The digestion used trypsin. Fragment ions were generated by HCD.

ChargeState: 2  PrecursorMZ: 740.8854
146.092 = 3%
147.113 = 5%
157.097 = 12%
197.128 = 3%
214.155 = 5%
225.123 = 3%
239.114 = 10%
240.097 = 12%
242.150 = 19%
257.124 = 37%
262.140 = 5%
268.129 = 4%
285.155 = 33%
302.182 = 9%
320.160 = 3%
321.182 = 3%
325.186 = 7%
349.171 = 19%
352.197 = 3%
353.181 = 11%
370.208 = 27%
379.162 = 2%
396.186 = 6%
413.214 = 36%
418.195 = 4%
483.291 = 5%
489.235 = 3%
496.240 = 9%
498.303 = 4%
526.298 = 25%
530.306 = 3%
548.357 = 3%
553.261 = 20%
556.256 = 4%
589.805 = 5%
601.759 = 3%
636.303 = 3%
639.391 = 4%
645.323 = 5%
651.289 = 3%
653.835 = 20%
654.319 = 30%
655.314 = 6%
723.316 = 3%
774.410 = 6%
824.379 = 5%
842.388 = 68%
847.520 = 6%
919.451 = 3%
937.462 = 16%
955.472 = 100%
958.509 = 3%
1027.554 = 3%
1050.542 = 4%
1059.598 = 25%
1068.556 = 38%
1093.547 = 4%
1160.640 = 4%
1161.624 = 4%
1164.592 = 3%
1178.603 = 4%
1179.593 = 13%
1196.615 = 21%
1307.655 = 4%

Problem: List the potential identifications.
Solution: (carb)-IQQILTSTGFSDK, 0.99

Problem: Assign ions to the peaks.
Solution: 147.113 = y1 | 262.140 = y2 | 349.171 = y3 | 496.240 = y4 | 553.261 = y5 | 842.388 = y8 | 955.472 = y9 | 1068.556 = y10 | 1196.615 = y11 | 157.097 = b1 | 285.155 = b2 | 413.214 = b3 | 526.298 = b4 | 636.303 = y6-H2O | 824.379 = y8-H2O | 937.462 = y9-H2O | 1050.542 = y10-H2O | 1178.603 = y11-H2O | 1179.593 = y11-NH3 | 589.805 = y11-H2O^2 | 1307.655 = y12-NH3 | 653.835 = y12-H2O^2 | 268.129 = b2-NH3 | 396.186 = b3-NH3 | 498.303 = a4 | 214.155 = internal-QI-CO | 242.150 = internal-QI | 257.124 = internal-QQ | 370.208 = internal-QQI | 483.291 = internal-QQIL

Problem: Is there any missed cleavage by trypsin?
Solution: No missed cleavages.